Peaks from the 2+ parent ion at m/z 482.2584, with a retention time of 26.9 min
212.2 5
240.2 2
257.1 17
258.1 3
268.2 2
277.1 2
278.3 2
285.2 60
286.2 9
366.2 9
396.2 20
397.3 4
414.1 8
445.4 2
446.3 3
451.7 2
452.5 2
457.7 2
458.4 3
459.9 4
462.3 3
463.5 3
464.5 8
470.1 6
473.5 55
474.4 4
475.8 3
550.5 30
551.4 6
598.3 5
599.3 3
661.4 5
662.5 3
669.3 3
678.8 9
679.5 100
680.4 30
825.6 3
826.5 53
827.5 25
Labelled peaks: 366.2 (y3), 240.2 (y4^2), 550.5 (y5), 679.5 (y6), 826.5 (y7), 285.2 (b2), 414.1 (b3), 598.3 (b5), 669.3 (b6), 278.3 (y2-NH3), 462.3 (y4-NH3), 661.4 (y6-H2O), 396.2 (b3-H2O), 257.1 (a2), 473.5 (p-H2O^2), 397.3 (b3-H2O+i), 551.4 (y5+i), 680.4 (y6+i), 827.5 (y7+i)
Call: HFEALANR[Label:13C(6)] (confidence 0.99)
Mods: a heavy SILAC label on R8 | Chemical formula: C36[13C]6H64N14O12 | Theoretical neutral mass: 962.5029 Da | Mass error: -0.7 ppm | Backbone bonds with an ion: 6 of 7 | Protein match: Protein transport protein Sec23A (Sec23a, Q01405) | Location: 330-337 | Observed mass: 962.502 Da

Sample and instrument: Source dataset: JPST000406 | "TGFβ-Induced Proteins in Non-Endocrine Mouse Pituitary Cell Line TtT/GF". Sample species: Mus musculus. Proteolytic enzyme: trypsin. The measurements were made on LTQ Orbitrap. Expect fragment mass errors of up to 0.5 m/z.